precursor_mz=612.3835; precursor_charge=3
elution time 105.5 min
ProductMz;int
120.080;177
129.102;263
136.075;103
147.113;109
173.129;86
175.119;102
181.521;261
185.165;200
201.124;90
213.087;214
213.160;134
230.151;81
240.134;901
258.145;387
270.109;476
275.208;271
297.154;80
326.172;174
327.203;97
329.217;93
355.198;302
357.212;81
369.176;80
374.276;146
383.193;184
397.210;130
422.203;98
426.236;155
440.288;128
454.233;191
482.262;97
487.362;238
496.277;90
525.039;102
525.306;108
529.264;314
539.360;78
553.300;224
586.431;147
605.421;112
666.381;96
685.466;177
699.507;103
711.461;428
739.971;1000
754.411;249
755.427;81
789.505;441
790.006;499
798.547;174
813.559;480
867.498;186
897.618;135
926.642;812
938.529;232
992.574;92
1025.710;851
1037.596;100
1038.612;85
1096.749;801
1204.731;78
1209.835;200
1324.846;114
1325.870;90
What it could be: {"GSIVGPDLAVLNLVLVKK": 0.99}
PTMs: none; Formula: C85H151N21O23; Intensity explained: 70%; Backbone bonds with an ion: 13 of 17; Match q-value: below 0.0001; Protein: Ribosomal protein RPS6 (TGRH88_009220, A0A7J6KCE7); Residues: 157-174; Species: Toxoplasma gondii; Observed mass: 1834.129 Da; Residues the ladder does not order: G1-I3, P6-D7, N12-L13
Identified fragments: y14++ (739.971), b3-H2O (240.134), y9 (1025.710), y8 (926.642), y10 (1096.749), y15++ M+1 (790.006), y7 (813.559), int. GPD (270.109), y15++ (789.505), y13++ (711.461), b3 (258.145), y2 (275.208), y1-H2O (129.102), y4 (487.362), int. PD (213.087), int. IV-CO (185.165), y11 (1209.835), int. GPDL (383.193), int. PDL (326.172), y5 (586.431), y3 (374.276), int. IV (213.160), int. PDLA (397.210), int. VLNL (440.288), y11++ (605.421), y1 (147.113), int. VLN (327.203), a4 (329.217), int. SI (201.124), int. PDLAV (496.277), int. SI-CO (173.129), b4 (357.212), a3 (230.151), int. VGPD (369.176)

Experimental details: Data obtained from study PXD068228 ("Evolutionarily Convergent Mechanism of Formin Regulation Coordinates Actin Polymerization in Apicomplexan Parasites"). Sample origin: Toxoplasma gondii ME49. Conditions of this sample: strain: ME49; extract: in-gel tryptic digest. Proteins were subjected to digestion with trypsin. Spectra were acquired on Orbitrap Eclipse.